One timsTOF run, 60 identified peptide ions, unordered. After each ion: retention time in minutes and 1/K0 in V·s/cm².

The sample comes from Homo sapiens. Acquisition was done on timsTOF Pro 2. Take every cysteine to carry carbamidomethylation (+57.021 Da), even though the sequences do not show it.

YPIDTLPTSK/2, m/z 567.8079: 55.2 min, 1/K0 0.914
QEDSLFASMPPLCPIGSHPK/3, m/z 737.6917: 80.5 min, 1/K0 0.895
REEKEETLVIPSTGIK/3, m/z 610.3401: 52.5 min, 1/K0 0.958
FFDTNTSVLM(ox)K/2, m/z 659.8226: 61.5 min, 1/K0 1.009
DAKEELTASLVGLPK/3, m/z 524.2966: 72.7 min, 1/K0 0.867
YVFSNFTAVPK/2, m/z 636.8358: 69.9 min, 1/K0 0.962
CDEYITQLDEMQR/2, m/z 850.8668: 65.0 min, 1/K0 1.078
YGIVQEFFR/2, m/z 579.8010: 79.3 min, 1/K0 0.891
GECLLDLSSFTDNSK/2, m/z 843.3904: 80.8 min, 1/K0 1.087
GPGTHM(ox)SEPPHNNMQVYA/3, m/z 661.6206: 38.5 min, 1/K0 0.871
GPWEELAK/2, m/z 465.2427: 55.1 min, 1/K0 0.839
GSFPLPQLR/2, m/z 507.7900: 68.8 min, 1/K0 0.868
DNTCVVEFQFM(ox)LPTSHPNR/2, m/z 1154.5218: 78.9 min, 1/K0 1.259
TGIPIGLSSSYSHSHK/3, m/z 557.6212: 46.6 min, 1/K0 0.881
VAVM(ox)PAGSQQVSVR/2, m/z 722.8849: 42.8 min, 1/K0 1.015
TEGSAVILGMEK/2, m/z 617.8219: 57.9 min, 1/K0 0.954
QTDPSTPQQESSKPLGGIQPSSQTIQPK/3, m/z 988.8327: 54.2 min, 1/K0 1.041
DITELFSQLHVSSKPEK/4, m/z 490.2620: 77.7 min, 1/K0 0.825
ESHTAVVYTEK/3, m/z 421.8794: 30.8 min, 1/K0 0.773
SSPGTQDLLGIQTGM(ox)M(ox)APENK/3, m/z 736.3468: 61.9 min, 1/K0 0.989
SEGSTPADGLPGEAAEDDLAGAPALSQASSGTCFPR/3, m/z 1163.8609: 81.9 min, 1/K0 1.140
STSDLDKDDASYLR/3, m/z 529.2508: 45.4 min, 1/K0 0.856
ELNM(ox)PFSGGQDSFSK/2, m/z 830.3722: 57.3 min, 1/K0 1.080
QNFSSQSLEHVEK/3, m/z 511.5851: 40.8 min, 1/K0 0.854
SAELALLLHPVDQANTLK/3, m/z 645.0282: 78.7 min, 1/K0 0.947
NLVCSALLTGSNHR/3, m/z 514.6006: 55.8 min, 1/K0 0.864
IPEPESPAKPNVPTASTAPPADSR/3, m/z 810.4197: 53.1 min, 1/K0 0.952
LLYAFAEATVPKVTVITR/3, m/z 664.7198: 83.1 min, 1/K0 0.899
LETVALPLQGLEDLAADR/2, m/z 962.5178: 99.1 min, 1/K0 1.159
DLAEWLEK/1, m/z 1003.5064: 74.9 min, 1/K0 1.234
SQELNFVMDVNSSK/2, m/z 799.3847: 68.3 min, 1/K0 1.057
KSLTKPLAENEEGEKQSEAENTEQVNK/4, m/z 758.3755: 33.1 min, 1/K0 1.015
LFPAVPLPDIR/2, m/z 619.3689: 87.7 min, 1/K0 0.934
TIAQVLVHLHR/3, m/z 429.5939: 56.0 min, 1/K0 0.748
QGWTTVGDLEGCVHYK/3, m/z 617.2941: 64.8 min, 1/K0 0.916
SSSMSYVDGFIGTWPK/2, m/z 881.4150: 86.7 min, 1/K0 1.206
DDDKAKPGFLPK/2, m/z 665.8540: 38.0 min, 1/K0 0.994
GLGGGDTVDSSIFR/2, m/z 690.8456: 64.6 min, 1/K0 0.997
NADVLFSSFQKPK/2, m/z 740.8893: 61.0 min, 1/K0 1.094
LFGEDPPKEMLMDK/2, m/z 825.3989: 65.4 min, 1/K0 1.132
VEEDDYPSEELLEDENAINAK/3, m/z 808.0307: 75.3 min, 1/K0 1.041
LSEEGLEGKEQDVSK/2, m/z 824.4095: 38.4 min, 1/K0 1.092
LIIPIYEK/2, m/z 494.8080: 69.6 min, 1/K0 0.858
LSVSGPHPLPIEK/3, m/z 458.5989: 55.1 min, 1/K0 0.845
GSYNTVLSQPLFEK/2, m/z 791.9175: 72.3 min, 1/K0 1.072
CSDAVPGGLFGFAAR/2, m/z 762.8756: 80.2 min, 1/K0 1.053
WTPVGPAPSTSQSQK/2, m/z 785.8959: 47.1 min, 1/K0 1.042
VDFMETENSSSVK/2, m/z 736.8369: 52.9 min, 1/K0 1.018
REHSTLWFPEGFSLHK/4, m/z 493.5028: 66.7 min, 1/K0 0.837
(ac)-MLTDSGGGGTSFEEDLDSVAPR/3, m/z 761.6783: 92.8 min, 1/K0 1.033
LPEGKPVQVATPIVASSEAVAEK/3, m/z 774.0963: 65.5 min, 1/K0 1.084
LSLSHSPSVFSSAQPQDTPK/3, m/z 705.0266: 58.0 min, 1/K0 0.970
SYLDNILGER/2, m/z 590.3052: 73.7 min, 1/K0 0.924
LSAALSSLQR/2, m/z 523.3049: 52.0 min, 1/K0 0.880
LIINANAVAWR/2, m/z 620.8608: 72.3 min, 1/K0 0.949
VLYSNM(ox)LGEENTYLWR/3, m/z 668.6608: 77.0 min, 1/K0 0.949
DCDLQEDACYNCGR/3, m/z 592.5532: 44.7 min, 1/K0 0.867
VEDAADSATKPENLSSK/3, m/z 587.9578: 33.7 min, 1/K0 0.834
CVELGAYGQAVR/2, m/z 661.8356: 54.8 min, 1/K0 0.980
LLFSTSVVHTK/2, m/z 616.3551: 56.9 min, 1/K0 1.008